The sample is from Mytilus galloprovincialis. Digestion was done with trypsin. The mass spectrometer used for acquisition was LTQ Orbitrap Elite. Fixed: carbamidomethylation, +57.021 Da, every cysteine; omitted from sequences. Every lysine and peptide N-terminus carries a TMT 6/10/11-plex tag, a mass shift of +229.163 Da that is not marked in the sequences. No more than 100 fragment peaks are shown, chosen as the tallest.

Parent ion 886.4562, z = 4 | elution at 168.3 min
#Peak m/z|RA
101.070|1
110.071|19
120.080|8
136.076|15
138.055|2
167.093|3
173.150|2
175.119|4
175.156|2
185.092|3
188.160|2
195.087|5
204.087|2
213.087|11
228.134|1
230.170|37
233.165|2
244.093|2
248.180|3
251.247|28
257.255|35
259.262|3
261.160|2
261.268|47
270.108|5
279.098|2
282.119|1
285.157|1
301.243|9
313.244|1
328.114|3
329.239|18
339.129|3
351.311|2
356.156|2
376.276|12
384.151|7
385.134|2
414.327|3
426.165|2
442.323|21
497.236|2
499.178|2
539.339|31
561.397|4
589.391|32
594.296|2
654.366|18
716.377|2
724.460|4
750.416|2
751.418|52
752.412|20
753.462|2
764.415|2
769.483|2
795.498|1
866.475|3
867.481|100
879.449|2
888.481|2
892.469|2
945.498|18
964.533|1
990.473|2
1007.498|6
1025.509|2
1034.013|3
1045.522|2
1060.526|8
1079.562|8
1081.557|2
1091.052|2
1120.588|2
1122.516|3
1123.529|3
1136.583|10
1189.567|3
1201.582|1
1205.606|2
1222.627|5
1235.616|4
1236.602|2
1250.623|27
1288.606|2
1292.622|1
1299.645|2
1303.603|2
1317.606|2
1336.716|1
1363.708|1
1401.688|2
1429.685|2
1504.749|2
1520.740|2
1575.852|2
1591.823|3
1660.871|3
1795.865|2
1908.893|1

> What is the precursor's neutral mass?
Take the m/z, subtract 1.00728, multiply what remains by 4, and you get 3541.796 Da.

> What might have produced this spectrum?
VLFYDPDGNILDQYKNEN[Deamidated]GHPDYK
Assignment confidence: very high
Alternative assignments: none close

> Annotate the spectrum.
* 101.070 = immonium Q
* 110.071 = immonium H
* 120.080 = immonium F
* 136.076 = immonium Y
* 167.093 = internal GH-CO
* 185.092 = internal DP-CO
* 195.087 = internal GH
* 213.087 = internal DP
* 228.134 = internal NI
* 230.170 = cleaved tag
* 233.165 = internal LF-CO
* 244.093 = internal DQ
* 261.160 = internal LF
* 270.108 = internal PDG
* 279.098 = internal YD
* 285.157 = internal GNI
* 301.243 = a1
* 328.114 = internal DPD
* 329.239 = b1
* 376.276 = y1
* 384.151 = internal PDGN
* 385.134 = internal DPDG
* 414.327 = a2
* 426.165 = internal FYD
* 442.323 = b2
* 497.236 = internal PDGNI
* 539.339 = y2
* 561.397 = a3
* 589.391 = b3
* 654.366 = y3
* 716.377 = internal KNEN[Deamidated]
* 751.418 = y4
* 764.415 = internal DQYK
* 867.481 = b5
* 888.481 = y5
* 945.498 = y6
* 964.533 = b6
* 1025.509 = y13-NH3++
* 1034.013 = y13++
* 1060.526 = y7
* 1079.562 = b7
* 1081.557 = y14-H2O++
* 1136.583 = b8
* 1189.567 = y8
* 1222.627 = a9
* 1250.623 = b9
* 1303.603 = y9
* 1363.708 = b10
* 1591.823 = b12
* 1660.871 = y10

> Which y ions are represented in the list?
y1, y2, y3, y4, y5, y6, y7, y8, y9, y10 and y13.